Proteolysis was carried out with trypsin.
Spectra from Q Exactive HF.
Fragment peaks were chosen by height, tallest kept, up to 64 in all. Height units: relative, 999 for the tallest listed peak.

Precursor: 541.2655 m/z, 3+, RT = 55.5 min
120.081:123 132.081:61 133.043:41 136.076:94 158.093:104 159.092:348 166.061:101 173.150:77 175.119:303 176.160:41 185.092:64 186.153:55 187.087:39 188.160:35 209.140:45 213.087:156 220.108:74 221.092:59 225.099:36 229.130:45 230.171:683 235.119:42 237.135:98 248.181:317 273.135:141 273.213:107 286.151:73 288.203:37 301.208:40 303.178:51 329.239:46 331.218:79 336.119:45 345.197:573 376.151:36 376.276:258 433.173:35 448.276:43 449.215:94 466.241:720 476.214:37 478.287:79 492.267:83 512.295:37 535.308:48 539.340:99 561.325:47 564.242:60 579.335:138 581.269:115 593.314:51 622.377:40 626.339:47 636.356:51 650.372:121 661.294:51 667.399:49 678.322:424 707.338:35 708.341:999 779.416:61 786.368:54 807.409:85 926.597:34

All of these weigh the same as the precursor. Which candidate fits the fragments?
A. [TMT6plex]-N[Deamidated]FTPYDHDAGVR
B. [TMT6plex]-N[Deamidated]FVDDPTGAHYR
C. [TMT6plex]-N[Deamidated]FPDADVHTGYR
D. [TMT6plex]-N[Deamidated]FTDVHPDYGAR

D.

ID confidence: 0.99
Ion assignments:
- 120.081: imm. F
- 136.076: imm. Y
- 158.093: y1-NH3
- 175.119: y1
- 185.092: int PD-CO
- 209.140: int VH-CO
- 213.087: int PD
- 221.092: int YG
- 229.130: y2-NH3
- 230.171: tag ion
- 235.119: int HP
- 237.135: int VH
- 286.151: y3-NH3
- 303.178: y3
- 336.119: int DYG
- 345.197: b1
- 376.151: int PDY
- 433.173: int PDYG
- 449.215: y4-NH3
- 466.241: y4
- 492.267: b2
- 564.242: y5-NH3
- 581.269: y5
- 593.314: b3
- 661.294: y6-NH3
- 678.322: y6
- 708.341: b4
- 779.416: a5
- 807.409: b5